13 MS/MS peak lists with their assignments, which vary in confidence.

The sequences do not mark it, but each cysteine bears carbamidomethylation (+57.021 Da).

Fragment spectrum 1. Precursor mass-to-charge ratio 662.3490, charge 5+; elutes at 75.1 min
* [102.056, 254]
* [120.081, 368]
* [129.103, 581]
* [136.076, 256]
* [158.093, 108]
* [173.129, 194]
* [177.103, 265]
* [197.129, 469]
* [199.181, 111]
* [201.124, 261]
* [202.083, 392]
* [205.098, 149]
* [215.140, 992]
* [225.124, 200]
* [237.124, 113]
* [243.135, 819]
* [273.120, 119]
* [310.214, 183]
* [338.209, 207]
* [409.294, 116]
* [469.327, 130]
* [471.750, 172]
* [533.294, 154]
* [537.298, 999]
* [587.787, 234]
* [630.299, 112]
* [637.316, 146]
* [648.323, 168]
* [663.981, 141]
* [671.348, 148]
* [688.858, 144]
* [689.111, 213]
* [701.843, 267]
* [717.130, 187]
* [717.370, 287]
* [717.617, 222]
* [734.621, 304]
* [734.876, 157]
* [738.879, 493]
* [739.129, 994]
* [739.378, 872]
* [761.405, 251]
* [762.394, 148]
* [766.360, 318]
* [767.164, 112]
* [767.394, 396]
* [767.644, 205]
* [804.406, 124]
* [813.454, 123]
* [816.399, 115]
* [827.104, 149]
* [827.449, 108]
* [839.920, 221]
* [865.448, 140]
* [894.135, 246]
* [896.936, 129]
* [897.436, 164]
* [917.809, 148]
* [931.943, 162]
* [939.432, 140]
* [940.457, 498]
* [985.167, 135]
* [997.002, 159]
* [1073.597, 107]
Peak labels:
533.294  y5
648.323  y6
761.405  y7
1073.597  y10
537.298  y10²⁺
894.135  y24³⁺
917.809  y25³⁺
243.135  b2
225.124  b2-H2O
338.209  b3-H2O
102.056  a1
215.140  a2
273.120  internal SNA
136.076  imm(Y)
What it could be:
1) ELISNASDALDKIRYESLTDPSKLDSGKEL, 0.60

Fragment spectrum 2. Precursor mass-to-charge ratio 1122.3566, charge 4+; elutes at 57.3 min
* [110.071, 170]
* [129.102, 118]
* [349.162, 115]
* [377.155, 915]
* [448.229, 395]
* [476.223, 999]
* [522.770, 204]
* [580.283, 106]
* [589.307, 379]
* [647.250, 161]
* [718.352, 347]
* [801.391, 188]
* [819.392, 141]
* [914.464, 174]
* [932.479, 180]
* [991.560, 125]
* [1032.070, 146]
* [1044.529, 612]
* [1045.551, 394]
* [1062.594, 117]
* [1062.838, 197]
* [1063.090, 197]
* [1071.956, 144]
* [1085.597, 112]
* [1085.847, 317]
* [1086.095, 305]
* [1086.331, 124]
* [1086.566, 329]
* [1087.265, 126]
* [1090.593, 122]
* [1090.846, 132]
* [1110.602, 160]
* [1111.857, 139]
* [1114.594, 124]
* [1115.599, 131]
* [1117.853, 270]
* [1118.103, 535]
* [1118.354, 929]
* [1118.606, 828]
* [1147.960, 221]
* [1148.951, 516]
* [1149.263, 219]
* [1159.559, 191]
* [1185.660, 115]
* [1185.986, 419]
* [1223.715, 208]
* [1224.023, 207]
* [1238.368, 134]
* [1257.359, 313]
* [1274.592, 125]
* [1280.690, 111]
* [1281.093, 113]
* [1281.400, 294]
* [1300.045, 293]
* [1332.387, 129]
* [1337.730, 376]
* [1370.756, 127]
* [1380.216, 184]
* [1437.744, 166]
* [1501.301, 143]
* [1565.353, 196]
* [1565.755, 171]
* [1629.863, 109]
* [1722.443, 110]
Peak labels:
647.250  y6
1044.529  y9
522.770  y9²⁺
1159.559  y10
580.283  y10²⁺
1274.592  y11
1380.216  y24²⁺
1147.960  y30³⁺
1185.660  y31³⁺
1300.045  y34³⁺
1337.730  y35³⁺
1370.756  y36³⁺
377.155  b3
476.223  b4
589.307  b5
718.352  b6
819.392  b7
932.479  b8
1045.551  b9
1185.986  b31³⁺
801.391  b7-H2O
914.464  b8-H2O
991.560  b18-NH3²⁺
349.162  a3
448.229  a4
1117.853  prec-H2O⁴⁺
1118.103  prec-NH3⁴⁺
110.071  imm(H)
1118.354  prec-NH3⁴⁺ M+1
1118.606  prec-NH3⁴⁺ M+2
What it could be:
1) [Gln->pyro-Glu]-QQHVIETLIGKKQQISLATQMVRMILKIDDIRKPGESEE, 0.90
Mods: cyclisation to pyroglutamate on the N-terminus
Elemental formula: C195H333N55O61S2
Precursor error: -2.5 ppm
Matched intensity: 62%

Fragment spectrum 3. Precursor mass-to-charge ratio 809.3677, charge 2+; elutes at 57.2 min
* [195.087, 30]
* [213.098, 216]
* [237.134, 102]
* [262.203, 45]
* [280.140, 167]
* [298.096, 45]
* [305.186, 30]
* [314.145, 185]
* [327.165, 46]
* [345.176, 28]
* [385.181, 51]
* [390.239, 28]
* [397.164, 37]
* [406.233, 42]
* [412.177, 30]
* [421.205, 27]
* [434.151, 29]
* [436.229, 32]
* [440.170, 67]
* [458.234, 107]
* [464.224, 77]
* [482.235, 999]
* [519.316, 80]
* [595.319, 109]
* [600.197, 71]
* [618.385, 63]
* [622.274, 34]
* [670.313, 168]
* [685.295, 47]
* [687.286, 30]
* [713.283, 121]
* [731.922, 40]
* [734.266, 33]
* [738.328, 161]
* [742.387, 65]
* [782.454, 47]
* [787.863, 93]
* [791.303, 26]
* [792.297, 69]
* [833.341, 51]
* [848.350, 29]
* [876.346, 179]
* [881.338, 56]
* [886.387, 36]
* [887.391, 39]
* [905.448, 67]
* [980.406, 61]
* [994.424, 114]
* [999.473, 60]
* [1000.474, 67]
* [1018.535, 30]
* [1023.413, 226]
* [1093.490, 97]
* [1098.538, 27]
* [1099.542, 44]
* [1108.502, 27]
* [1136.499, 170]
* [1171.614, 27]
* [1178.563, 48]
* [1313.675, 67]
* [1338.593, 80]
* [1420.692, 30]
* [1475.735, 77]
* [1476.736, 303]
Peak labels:
213.098  y2
314.145  y3
385.181  y4
482.235  y5
595.319  y6
742.387  y7
905.448  y8
1018.535  y9
1178.563  y10
1338.593  y11
738.328  y12²⁺
280.140  b2
440.170  b3
600.197  b4
713.283  b5
876.346  b6
1023.413  b7
1136.499  b8
195.087  y2-H2O
464.224  y5-H2O
412.177  a3
848.350  a6
1108.502  a8
298.096  internal HC
327.165  internal PATG
434.151  internal CCL
What it could be:
1) [Carbamyl]-VHCCLYFIPATGH, 0.99
Mods: carbamylation on the N-terminus
Elemental formula: C72H104N20O19S2
Precursor error: -1.2 ppm
Matched intensity: 58%

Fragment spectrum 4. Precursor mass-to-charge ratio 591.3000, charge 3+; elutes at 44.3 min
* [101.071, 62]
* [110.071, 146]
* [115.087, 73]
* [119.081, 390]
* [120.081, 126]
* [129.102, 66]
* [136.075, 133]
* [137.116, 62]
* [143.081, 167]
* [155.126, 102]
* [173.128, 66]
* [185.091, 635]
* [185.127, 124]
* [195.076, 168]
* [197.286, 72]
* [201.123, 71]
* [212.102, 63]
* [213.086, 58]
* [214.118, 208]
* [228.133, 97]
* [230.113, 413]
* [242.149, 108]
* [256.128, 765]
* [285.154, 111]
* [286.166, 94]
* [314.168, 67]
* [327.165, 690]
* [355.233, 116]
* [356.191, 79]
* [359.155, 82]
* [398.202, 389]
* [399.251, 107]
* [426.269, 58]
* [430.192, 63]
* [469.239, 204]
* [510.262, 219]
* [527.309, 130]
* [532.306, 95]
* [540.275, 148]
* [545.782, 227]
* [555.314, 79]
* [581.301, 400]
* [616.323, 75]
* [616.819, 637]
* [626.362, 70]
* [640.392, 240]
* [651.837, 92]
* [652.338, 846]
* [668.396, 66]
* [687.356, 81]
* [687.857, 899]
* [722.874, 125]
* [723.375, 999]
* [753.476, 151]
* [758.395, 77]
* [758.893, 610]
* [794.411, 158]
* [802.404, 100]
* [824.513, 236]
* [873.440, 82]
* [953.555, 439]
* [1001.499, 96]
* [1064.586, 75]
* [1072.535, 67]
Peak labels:
185.091  b2
256.128  b3
327.165  b4
398.202  b5
469.239  b6
540.275  b7
228.133  a3
115.087  internal AA-CO
143.081  internal AA
212.102  internal GAT-H2O
214.118  internal AAA
230.113  internal GAT
285.154  internal AAAA
What it could be:
1) [Acetyl]-AAAAAAAAAAAAAGATCLER, 0.90
Mods: acetylation on the N-terminus
Elemental formula: C72H122N24O26S
Precursor error: +5.6 ppm
Matched intensity: 29%

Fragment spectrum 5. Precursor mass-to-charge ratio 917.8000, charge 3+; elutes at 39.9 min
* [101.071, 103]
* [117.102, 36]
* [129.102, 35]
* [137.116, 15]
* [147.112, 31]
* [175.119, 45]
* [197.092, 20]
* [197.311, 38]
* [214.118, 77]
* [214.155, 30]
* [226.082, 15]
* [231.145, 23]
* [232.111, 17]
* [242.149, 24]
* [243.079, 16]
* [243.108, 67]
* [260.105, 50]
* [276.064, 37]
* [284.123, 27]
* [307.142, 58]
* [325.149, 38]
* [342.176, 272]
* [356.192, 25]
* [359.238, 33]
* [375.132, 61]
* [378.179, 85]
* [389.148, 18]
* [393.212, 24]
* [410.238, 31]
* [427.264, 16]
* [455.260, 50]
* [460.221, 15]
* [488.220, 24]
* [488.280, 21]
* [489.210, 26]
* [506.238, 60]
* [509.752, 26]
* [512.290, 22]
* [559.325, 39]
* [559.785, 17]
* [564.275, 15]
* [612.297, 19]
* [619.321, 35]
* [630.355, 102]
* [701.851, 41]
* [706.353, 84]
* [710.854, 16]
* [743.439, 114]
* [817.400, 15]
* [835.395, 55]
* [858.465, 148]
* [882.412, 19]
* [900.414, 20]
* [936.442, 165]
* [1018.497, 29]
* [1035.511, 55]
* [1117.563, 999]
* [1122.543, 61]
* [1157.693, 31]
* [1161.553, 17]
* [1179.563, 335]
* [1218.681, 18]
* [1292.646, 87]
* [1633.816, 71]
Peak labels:
147.112  y1
307.142  y2
378.179  y3
506.238  y4
619.321  y5
706.353  y6
835.395  y7
936.442  y8
1035.511  y9
1122.543  y10
1179.563  y11
1292.646  y12
710.854  y13²⁺
1633.816  y15
559.785  b9²⁺
129.102  y1-H2O
489.210  y4-NH3
1161.553  y11-H2O
701.851  y13-H2O²⁺
342.176  internal VNQ
356.192  internal NQI
389.148  internal N[Deamidated]CL
455.260  internal VNQI
101.071  imm(Q)
What it could be:
1) KSCN[Deamidated]CLLLKVNQIGSVTESLQACK, 0.65
2) KSCNCLLLKVNQIGSVTESLQACK at M+1, 0.30

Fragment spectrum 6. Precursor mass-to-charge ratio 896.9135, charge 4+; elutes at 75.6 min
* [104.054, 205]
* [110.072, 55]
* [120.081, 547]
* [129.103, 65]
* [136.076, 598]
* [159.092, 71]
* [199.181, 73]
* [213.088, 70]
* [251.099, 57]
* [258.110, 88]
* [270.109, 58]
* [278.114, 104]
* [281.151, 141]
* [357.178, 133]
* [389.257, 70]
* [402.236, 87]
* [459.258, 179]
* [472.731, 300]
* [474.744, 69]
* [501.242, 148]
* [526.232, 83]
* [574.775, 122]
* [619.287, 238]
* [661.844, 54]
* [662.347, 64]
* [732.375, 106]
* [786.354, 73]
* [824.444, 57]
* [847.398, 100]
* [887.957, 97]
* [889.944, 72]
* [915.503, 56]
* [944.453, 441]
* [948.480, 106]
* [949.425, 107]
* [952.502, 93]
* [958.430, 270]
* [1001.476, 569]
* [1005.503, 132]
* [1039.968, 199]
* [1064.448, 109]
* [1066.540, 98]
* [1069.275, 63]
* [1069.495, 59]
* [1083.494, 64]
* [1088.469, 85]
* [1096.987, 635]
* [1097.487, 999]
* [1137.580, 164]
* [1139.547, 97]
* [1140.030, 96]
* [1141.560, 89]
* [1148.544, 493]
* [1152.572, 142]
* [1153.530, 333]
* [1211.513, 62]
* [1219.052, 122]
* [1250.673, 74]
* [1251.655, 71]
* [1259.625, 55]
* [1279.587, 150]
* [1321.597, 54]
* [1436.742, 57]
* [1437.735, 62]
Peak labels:
402.236  y4
459.258  y5
619.287  y6
732.375  y7
847.398  y8
944.453  y9
472.731  y9²⁺
1001.476  y10
501.242  y10²⁺
1148.544  y11
574.775  y11²⁺
1279.587  y12
389.257  b3
915.503  b8
1259.625  b11
958.430  b17²⁺
1039.968  b18²⁺
1096.987  b19²⁺
1153.530  b20²⁺
1219.052  b21²⁺
129.103  y1-H2O
949.425  b17-H2O²⁺
1088.469  b19-NH3²⁺
213.088  internal PD
270.109  internal GPD
278.114  internal YN
357.178  internal LDQ
104.054  imm(M)
110.072  imm(H)
120.081  imm(F)
136.076  imm(Y)
1097.487  b19²⁺ M+1
What it could be:
1) KLFPNSLDQTDMHGDSEYNIMFGPDICGPGTK, 0.90
Mods: only the fixed ones
Elemental formula: C155H234N40O52S3
Precursor error: +5.3 ppm
Matched intensity: 74%

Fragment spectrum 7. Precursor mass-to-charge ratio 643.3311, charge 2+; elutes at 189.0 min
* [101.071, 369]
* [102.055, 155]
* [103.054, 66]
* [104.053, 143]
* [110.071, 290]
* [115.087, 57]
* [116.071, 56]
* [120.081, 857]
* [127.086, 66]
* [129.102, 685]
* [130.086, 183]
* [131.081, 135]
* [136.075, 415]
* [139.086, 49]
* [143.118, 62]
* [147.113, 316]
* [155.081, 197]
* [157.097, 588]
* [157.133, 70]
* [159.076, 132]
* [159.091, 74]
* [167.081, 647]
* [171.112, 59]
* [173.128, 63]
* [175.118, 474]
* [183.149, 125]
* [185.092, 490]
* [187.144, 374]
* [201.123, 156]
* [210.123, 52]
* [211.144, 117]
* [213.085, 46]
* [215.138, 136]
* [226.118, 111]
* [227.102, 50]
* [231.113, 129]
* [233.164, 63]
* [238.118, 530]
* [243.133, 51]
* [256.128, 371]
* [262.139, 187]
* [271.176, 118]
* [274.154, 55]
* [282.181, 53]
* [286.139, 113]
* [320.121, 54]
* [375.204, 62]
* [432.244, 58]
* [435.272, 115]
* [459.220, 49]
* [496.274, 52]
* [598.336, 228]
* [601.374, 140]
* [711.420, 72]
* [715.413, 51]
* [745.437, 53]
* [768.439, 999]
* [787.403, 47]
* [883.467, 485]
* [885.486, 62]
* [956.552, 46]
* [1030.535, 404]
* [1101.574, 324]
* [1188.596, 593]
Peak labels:
175.118  y1
435.272  y3
598.336  y4
711.420  y5
768.439  y6
883.467  y7
1030.535  y8
1101.574  y9
1188.596  y10
185.092  b2
256.128  b3
271.176  y2-NH3
167.081  b2-H2O
238.118  b3-H2O
157.097  a2
131.081  internal SA-CO
143.118  internal GL-CO
159.076  internal SA
171.112  internal GL
286.139  internal DGL
320.121  internal FDG
120.081  imm(F)
136.075  imm(Y)
What it could be:
1) PSAFDGLYFLR, 0.99
Mods: none
Elemental formula: C62H88N14O16
Precursor error: -2.0 ppm
Matched intensity: 62%

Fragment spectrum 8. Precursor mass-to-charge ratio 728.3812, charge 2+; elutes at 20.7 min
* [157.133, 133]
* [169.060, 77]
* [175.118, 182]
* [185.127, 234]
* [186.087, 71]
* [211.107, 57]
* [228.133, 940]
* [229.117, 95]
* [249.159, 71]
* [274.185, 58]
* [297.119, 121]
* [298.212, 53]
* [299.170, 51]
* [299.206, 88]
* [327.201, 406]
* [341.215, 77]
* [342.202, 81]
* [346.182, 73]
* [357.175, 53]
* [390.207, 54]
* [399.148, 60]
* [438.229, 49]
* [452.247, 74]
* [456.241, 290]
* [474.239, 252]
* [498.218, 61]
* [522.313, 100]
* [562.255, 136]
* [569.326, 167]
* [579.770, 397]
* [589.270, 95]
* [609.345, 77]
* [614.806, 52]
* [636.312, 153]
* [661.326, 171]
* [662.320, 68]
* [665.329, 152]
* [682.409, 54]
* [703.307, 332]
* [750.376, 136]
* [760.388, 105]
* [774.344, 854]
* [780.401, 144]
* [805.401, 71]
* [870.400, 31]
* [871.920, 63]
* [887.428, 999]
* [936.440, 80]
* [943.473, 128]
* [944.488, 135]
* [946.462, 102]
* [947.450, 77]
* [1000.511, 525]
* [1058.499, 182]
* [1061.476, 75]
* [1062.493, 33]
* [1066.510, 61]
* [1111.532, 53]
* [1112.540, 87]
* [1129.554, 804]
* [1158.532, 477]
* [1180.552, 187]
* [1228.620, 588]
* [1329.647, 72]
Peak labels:
175.118  y1
346.182  y3
474.239  y4
589.270  y5
703.307  y6
774.344  y7
887.428  y8
1000.511  y9
1129.554  y10
1228.620  y11
228.133  b2
327.201  b3
456.241  b4
569.326  b5
682.409  b6
870.400  y8-NH3
1111.532  y10-H2O
211.107  b2-NH3
438.229  b4-H2O
299.206  a3
157.133  internal IA-CO
185.127  internal IA
186.087  internal AN
229.117  internal VE
298.212  internal IIA
299.170  internal IAN
342.202  internal VEI
What it could be:
1) [Acetyl]-GKVEIIANDQGNR, 0.99
Mods: acetylation on the N-terminus
Elemental formula: C60H102N20O22
Precursor error: +0.1 ppm
Matched intensity: 64%

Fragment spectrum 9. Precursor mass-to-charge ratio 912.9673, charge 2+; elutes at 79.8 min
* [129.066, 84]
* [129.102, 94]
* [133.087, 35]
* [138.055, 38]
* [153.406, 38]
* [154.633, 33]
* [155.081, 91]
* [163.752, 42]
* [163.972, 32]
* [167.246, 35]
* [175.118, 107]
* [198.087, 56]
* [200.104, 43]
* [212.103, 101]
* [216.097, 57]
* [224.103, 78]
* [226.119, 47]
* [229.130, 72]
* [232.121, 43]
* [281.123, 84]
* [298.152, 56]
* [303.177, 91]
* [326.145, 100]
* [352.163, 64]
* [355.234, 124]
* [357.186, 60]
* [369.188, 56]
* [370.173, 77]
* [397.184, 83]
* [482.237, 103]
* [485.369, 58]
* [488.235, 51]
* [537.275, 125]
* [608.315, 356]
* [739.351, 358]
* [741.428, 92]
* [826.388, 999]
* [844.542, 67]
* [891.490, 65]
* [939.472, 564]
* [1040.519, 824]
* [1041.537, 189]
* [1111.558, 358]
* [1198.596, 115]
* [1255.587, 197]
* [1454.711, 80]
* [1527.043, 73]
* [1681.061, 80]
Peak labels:
175.118  y1
303.177  y3
537.275  y5
608.315  y6
739.351  y7
826.388  y8
939.472  y9
1040.519  y10
1111.558  y11
1198.596  y12
1454.711  y16
229.130  y2-NH3
357.186  y4-NH3
226.119  b2-NH3
129.066  internal AG
198.087  internal AGS-H2O
200.104  internal AGA
216.097  internal AGS
What it could be:
1) [Carbamyl]-KAKAGAGSATLSMAYAGAR, 0.90
Mods: carbamylation on the N-terminus
Elemental formula: C76H129N25O25S
Precursor error: -6.1 ppm
Matched intensity: 66%

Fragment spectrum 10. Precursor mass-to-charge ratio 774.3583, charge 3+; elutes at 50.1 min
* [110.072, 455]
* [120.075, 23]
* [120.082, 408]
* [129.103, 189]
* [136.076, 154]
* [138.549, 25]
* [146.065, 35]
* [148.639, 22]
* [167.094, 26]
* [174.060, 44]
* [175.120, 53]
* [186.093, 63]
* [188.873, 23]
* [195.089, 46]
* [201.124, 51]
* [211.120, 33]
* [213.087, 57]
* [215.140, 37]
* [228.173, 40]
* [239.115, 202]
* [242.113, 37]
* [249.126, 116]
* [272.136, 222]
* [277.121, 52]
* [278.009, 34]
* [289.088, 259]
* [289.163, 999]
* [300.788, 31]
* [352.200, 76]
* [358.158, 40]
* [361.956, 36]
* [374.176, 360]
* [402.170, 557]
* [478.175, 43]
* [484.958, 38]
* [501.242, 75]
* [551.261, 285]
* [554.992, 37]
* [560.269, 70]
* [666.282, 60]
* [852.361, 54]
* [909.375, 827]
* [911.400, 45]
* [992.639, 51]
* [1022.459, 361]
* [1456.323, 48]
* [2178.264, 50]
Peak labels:
175.120  y1
289.163  y2
551.261  y4
666.282  y5
852.361  y7
909.375  y8
1022.459  y9
272.136  b2-H2O
211.120  internal TH-CO
228.173  internal VK
239.115  internal TH
249.126  internal FE-CO
277.121  internal FE
352.200  internal THL
110.072  imm(H)
120.082  imm(F)
What it could be:
1) [Carbamyl]-VFEVKATAGDTHLGGEDFDNR, 0.90
Mods: carbamylation on the N-terminus
Elemental formula: C99H149N29O36
Precursor error: -8.1 ppm
Matched intensity: 62%

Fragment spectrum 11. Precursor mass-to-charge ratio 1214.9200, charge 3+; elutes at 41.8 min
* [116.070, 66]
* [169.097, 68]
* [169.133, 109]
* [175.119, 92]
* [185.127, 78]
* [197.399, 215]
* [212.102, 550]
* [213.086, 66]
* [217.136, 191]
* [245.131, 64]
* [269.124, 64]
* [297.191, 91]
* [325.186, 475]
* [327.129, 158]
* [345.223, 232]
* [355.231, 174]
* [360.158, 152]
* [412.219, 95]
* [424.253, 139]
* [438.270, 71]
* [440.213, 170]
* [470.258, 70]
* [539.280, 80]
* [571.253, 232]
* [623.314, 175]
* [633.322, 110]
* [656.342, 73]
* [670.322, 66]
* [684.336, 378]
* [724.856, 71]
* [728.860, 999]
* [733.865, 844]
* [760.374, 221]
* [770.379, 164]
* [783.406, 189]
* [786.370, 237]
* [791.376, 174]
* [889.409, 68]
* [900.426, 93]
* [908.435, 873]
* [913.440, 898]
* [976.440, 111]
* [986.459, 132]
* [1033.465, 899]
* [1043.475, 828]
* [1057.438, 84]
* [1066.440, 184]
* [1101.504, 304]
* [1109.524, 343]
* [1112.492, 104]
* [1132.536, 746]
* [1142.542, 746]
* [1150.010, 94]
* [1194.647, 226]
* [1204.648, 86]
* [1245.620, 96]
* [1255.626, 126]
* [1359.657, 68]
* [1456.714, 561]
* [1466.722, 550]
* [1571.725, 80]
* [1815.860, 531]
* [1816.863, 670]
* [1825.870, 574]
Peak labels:
175.119  y1
345.223  y3
623.314  y5
760.374  y6
889.409  y7
976.440  y8
1033.465  y9
1132.536  y10
1245.620  y11
1359.657  y12
1456.714  y13
728.860  y13²⁺
1571.725  y14
786.370  y14²⁺
1815.860  y16
908.435  y16²⁺
1142.542  b21²⁺
325.186  internal PNI
327.129  internal DPN
360.158  internal IMD
424.253  internal PNIV
440.213  internal DPNI
1816.863  y16 M+1
What it could be:
1) [Acetyl]-AELGIYPAVDPLDSTSRIMDPNIVGSEHYDVAR, 0.90
Mods: acetylation on the N-terminus
Elemental formula: C159H248N42O54S
Precursor error: -8.0 ppm
Matched intensity: 49%

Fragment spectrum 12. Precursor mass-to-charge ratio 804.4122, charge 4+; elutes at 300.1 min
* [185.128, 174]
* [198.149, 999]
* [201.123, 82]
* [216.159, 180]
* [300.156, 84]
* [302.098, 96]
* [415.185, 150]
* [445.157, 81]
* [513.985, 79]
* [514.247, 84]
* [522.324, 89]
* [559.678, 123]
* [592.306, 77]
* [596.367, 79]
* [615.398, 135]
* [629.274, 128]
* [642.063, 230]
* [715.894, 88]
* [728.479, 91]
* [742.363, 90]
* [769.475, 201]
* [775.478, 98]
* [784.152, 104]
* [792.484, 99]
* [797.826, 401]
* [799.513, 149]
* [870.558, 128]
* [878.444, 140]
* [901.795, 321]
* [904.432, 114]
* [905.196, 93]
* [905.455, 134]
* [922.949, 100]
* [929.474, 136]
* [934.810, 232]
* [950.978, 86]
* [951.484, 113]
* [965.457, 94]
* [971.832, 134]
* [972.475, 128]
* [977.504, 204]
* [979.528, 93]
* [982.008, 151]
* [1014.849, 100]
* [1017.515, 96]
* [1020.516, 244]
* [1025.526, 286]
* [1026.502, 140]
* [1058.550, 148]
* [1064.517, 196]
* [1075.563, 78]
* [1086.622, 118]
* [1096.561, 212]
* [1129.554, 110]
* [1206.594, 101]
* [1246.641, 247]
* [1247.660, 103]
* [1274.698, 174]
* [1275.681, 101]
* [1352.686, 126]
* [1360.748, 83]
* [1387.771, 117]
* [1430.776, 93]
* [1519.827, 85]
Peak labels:
615.398  y5
728.479  y6
799.513  y7
870.558  y8
1086.622  y10
1246.641  y11
1430.776  y13
715.894  y13²⁺
901.795  y26³⁺
934.810  y27³⁺
977.504  y28³⁺
1020.516  y29³⁺
1064.517  b9
300.156  internal ADL
What it could be:
1) [Acetyl]-LEQVANETHGHVGADLAALCSEAALQAIRK, 0.90
Mods: acetylation on the N-terminus
Elemental formula: C136H224N42O46S
Precursor error: -0.1 ppm
Matched intensity: 24%

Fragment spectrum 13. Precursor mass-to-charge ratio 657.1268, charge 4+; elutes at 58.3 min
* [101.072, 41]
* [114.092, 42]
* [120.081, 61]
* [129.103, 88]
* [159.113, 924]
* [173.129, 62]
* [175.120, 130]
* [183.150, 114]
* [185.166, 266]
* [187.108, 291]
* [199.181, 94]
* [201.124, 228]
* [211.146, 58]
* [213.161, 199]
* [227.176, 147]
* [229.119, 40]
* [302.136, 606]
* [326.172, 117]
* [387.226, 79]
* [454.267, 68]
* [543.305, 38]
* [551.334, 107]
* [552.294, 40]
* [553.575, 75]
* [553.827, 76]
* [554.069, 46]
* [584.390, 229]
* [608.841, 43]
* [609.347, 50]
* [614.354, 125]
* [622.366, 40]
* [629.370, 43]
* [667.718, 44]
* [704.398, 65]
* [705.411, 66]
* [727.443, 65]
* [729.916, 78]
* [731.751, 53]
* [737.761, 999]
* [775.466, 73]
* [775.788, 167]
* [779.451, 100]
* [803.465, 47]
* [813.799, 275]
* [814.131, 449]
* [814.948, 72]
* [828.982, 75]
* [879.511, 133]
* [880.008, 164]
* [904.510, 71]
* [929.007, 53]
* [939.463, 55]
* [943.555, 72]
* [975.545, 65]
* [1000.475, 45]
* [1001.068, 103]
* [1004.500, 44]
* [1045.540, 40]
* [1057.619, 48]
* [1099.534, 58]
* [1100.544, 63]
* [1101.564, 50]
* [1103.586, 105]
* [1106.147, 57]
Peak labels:
175.120  y1
584.390  y5
551.334  y9²⁺
608.841  y10²⁺
729.916  y12²⁺
779.451  y13²⁺
828.982  y14²⁺
879.511  y15²⁺
943.555  y16²⁺
629.370  y16³⁺
1001.068  y17²⁺
667.718  y17³⁺
1057.619  y18²⁺
1106.147  y19²⁺
737.761  y19³⁺
775.466  y20³⁺
813.799  y21³⁺
187.108  b2
302.136  b3
705.411  b13²⁺
159.113  a2
173.129  internal TV-CO
183.150  internal IP-CO
201.124  internal TV
211.146  internal IP
229.119  internal DI
326.172  internal DIP
454.267  internal PLDK
120.081  imm(F)
609.347  y10²⁺ M+1
814.131  y21³⁺ M+1
880.008  y15²⁺ M+1
What it could be:
1) SVDIPLDKTVVNKDVFRDPALKR, 0.99
Mods: none
Elemental formula: C117H197N33O35
Precursor error: +5.0 ppm
Matched intensity: 70%

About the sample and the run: Source species: Homo sapiens. The data were collected using HCD fragmentation.